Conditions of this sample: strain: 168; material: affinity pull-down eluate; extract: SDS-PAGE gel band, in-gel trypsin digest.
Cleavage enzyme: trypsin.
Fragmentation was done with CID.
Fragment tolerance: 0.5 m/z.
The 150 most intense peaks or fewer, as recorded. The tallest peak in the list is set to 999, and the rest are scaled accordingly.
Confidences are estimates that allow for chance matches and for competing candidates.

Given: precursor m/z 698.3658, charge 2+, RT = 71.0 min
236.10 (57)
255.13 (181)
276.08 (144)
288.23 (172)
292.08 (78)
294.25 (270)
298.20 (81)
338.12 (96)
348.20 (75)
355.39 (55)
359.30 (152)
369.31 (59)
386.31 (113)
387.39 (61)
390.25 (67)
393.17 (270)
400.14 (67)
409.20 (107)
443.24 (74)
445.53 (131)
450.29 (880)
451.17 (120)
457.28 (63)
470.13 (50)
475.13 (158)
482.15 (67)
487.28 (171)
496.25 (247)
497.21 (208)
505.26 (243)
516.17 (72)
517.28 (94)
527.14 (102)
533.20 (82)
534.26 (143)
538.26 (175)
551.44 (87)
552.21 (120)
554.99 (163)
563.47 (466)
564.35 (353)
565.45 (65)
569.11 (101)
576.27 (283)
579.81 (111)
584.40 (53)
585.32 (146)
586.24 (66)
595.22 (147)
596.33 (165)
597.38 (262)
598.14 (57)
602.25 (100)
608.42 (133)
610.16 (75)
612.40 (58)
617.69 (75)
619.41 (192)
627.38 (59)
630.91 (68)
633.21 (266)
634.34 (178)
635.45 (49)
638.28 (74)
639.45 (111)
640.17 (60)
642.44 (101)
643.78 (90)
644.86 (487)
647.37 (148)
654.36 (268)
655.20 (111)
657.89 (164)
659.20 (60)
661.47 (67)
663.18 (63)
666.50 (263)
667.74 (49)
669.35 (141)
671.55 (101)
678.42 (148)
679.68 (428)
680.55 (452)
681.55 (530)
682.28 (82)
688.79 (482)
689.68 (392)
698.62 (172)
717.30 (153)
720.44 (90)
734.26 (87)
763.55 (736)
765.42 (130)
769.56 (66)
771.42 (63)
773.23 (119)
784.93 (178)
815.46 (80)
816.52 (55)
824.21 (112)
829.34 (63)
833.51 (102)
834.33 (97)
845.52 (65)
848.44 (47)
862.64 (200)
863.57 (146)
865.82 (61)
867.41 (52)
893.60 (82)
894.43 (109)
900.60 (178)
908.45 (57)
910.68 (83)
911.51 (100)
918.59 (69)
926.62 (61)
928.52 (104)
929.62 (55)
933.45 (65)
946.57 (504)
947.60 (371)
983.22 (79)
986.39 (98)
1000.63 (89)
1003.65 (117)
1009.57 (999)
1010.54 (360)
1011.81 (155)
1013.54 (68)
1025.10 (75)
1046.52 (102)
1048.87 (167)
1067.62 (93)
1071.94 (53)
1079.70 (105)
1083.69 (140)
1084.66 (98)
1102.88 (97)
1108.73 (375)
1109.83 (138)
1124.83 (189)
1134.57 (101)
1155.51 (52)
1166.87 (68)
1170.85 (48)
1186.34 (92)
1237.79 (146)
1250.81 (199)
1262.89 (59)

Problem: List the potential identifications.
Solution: SAEVM[Oxidation]VSILGVM[Oxidation]K
Chance of being right: 99%

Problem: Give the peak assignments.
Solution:
y9	1009.57
y4	450.29
y7	763.55
b9	946.57
y5	563.47
y10	1108.73
b9 M+1	947.60
y9 M+1	1010.54
y2	294.25
y3	393.17
y8	862.64
y11++	619.41
b3	288.23
y10++	554.99
a4	359.30
y11	1237.79
b5	534.26
y10 M+1	1109.83
y4 M+1	451.17
b10	1003.65
b9-H2O	928.52
b8	833.51
b7	720.44
b8-H2O	815.46
a9	918.59
y8-NH3	845.52
b4-H2O	369.31
b9-H2O M+1	929.62

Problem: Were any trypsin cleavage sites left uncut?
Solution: No, none.

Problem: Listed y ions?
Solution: y2, y3, y4, y5, y7, y8, y9, y10 and y11.

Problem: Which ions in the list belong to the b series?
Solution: b3, b5, b7, b8, b9 and b10.

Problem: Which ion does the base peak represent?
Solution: The m/z 1009.57 peak is y9, meaning the last 9 residues (MVSILGVMK), charge 1+.